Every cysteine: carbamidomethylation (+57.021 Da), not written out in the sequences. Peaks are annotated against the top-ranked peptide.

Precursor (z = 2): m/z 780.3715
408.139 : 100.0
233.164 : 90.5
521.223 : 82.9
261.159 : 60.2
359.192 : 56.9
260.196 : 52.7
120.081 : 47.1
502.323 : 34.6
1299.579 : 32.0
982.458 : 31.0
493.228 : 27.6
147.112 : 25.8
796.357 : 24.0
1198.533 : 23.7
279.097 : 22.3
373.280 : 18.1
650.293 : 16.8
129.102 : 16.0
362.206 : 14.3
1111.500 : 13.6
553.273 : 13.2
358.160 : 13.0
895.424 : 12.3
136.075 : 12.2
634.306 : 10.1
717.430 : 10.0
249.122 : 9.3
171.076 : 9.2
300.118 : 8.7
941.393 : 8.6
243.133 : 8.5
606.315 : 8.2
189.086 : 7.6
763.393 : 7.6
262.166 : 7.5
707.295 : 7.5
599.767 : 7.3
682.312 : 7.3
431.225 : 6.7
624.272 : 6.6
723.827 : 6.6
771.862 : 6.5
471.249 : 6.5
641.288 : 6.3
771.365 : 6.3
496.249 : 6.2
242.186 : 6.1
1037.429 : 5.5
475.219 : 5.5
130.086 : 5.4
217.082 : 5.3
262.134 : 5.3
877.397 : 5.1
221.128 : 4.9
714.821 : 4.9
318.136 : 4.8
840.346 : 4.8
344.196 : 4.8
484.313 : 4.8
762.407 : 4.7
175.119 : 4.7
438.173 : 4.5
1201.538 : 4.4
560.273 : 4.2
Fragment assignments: 233.164 -> a_2 | 261.159 -> b_2 | 359.192 -> y_3 | 120.081 -> imm. F | 1299.579 -> y_12 | 982.458 -> y_9 | 147.112 -> y_1 | 796.357 -> y_7 | 1198.533 -> y_11 | 650.293 -> y_12^2 | 129.102 -> y_1-18 | 362.206 -> b_3 | 1111.500 -> y_10 | 553.273 -> y_5 | 895.424 -> y_8 | 249.122 -> FT internal | 171.076 -> TS-18 internal | 189.086 -> TS internal | 599.767 -> y_11^2 | 682.312 -> y_6 | 431.225 -> b_4-18 | 723.827 -> y_13^2 | 771.862 -> parent-17^2 | 641.288 -> b_12-17^2 | 771.365 -> parent-18^2 | 496.249 -> y_4 | 130.086 -> y_1-17 | 217.082 -> SE internal | 221.128 -> FT-28 internal | 714.821 -> y_13-18^2 | 344.196 -> b_3-18 | 438.173 -> NEGH internal | 1201.538 -> b_11 | 560.273 -> b_5-18
Peptide call: LFTSESVNEGHPDK 99%
Modified residues: none; Mass error: +1.3 ppm; Intensity explained: 54%; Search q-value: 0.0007; Observed mass: 1558.728 Da; Specificity: one end was not made by the enzyme

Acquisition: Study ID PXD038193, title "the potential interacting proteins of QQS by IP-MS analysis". The analysed material came from Arabidopsis thaliana. Anthers at flower stages 12-15 were collected; proteins were immunoprecipitated via the FLAG or GFP tag and analysed by LC-MS/MS on an LTQ instrument. Sample conditions: material: anthers; time: flower stage 12-15; genotype: QQS overexpression (35S:QQS-Flag); extract: anti-FLAG immunoprecipitation. Protease used: trypsin. Note that the data were acquired on LTQ with HCD fragmentation.